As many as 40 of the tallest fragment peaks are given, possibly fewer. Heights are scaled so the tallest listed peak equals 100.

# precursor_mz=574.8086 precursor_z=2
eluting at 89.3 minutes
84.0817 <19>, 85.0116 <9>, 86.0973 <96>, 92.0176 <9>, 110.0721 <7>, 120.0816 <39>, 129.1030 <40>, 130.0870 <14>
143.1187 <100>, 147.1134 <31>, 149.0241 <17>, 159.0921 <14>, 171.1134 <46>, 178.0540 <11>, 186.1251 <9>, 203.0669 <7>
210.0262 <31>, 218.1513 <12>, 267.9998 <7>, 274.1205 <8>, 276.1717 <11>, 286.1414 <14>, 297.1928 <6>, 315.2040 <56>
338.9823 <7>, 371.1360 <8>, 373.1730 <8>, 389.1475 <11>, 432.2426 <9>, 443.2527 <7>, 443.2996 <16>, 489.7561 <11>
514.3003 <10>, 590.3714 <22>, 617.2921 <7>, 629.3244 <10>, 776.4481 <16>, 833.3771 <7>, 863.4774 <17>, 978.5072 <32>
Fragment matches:
- 147.1134: y1
- 218.1513: y2
- 315.2040: y3
- 443.2996: y4
- 590.3714: y5
- 776.4481: y6
- 863.4774: y7
- 432.2426: y7^2+
- 978.5072: y8
- 489.7561: y8^2+
- 171.1134: b2
- 286.1414: b3
- 373.1730: b4
- 129.1030: y1-18
- 130.0870: y1-17
- 297.1928: y3-18
- 143.1187: a2
- 203.0669: internal DS
- 274.1205: internal SW
- 276.1717: internal FK
- 371.1360: internal DSW-18
- 389.1475: internal DSW
- 84.0817: imm K-17
- 86.0973: imm L/I
- 120.0816: imm F
- 159.0921: imm W
Best match: GLDSWFKPAK
Confidence: 99%
Molecular formula: C55H81N13O14 | Share of listed intensity explained: 82% | Bonds covered: 8 of 9 | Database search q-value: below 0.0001 | Neutral mass: 1147.603 Da

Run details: The proteins were cleaved with trypsin. The experiment used Q Exactive as its mass spectrometer.